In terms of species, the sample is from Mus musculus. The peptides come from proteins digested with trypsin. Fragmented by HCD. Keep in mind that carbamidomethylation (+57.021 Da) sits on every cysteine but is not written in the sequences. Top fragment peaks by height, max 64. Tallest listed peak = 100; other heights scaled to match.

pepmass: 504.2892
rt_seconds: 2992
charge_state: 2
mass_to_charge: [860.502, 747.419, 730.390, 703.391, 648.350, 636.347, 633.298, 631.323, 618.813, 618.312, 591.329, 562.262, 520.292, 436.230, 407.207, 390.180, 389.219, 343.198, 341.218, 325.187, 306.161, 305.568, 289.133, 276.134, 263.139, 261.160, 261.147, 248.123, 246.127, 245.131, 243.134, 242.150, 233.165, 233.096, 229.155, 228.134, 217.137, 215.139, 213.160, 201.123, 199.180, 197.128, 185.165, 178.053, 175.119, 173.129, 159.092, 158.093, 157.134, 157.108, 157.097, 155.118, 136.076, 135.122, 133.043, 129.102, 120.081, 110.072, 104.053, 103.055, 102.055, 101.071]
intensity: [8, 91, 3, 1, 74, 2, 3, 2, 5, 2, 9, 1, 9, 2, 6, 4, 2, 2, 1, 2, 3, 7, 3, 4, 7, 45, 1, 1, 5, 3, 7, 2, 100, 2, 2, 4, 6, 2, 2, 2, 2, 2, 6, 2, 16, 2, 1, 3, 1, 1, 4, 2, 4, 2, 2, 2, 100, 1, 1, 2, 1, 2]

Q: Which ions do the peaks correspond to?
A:
175.119  y1 +R
306.161  y2 +M
407.207  y3 +T
520.292  y4 +L
591.329  y5 +A
648.350  y6 +G
747.419  y7 +V
860.502  y8 +L
261.160  b2 +FL
157.108  y1-H2O
158.093  y1-NH3
289.133  y2-NH3
390.180  y3-NH3
631.323  y6-NH3
730.390  y7-NH3
233.165  a2
129.102  internal-VG-CO
157.097  internal-VG
185.165  internal-LV-CO
197.128  internal-LT-H2O
213.160  internal-LV
215.139  internal-LT
228.134  internal-VGA
233.096  internal-TM
242.150  internal-GAL
341.218  internal-LVGA
343.198  internal-GALT
104.053  M immonium
120.081  F immonium

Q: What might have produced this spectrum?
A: FLVGALTMR (confidence 0.99)

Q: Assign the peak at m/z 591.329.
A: The peak at m/z 591.329 belongs to y5, i.e. the last 5 residues (ALTMR), charge 1+.

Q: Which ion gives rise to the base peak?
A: m/z 120.081 = F immonium; the immonium ion of phenylalanine.